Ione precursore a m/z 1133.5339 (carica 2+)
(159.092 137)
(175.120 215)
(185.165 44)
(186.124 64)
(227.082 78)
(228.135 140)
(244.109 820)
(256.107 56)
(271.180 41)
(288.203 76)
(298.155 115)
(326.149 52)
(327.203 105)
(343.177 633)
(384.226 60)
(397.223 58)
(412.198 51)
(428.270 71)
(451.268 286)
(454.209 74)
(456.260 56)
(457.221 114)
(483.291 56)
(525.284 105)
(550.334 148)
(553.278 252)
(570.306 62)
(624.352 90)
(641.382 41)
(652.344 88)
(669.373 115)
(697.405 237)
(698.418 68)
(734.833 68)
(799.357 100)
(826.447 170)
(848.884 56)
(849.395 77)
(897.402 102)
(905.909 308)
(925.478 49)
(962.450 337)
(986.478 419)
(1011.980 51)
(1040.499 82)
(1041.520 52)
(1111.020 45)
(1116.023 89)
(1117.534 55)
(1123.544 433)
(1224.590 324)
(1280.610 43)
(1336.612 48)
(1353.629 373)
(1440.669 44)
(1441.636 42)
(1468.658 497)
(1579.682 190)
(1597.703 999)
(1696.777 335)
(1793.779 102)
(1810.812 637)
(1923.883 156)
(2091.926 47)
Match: WGVINVEDETHC(cam)EFVYLR [99%]
Theoretical neutral mass: 2265.0525 Da
Backbone bonds with an ion: 17 of 17
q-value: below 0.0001
Organism: Gibberella zeae
Residues the ladder does not order: none
Fragment assignments: 175.120: y1 | 288.203: y2 | 451.268: y3 | 550.334: y4 | 697.405: y5 | 826.447: y6 | 986.478: y7 | 1123.544: y8 | 1224.590: y9 | 1353.629: y10 | 1468.658: y11 | 734.833: y11^2 | 1597.703: y12 | 799.357: y12^2 | 1696.777: y13 | 848.884: y13^2 | 1810.812: y14 | 905.909: y14^2 | 1923.883: y15 | 962.450: y15^2 | 1011.980: y16^2 | 1040.499: y17^2 | 244.109: b2 | 343.177: b3 | 456.260: b4 | 570.306: b5 | 669.373: b6 | 271.180: y2-NH3 | 1336.612: y10-NH3 | 1579.682: y12-H2O | 1793.779: y14-NH3 | 897.402: y14-NH3^2 | 553.278: b5-NH3 | 652.344: b6-NH3 | 428.270: a4 | 641.382: a6 | 228.135: int. IN | 327.203: int. VIN | 384.226: int. GVIN | 159.092: imm. W

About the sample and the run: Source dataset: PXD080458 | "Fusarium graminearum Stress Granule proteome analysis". The sample derives from Fusarium graminearum. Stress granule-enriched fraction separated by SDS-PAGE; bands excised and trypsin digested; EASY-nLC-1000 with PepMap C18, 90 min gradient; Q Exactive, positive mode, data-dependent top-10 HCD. Proteolysis was carried out with trypsin. Measured on Q Exactive.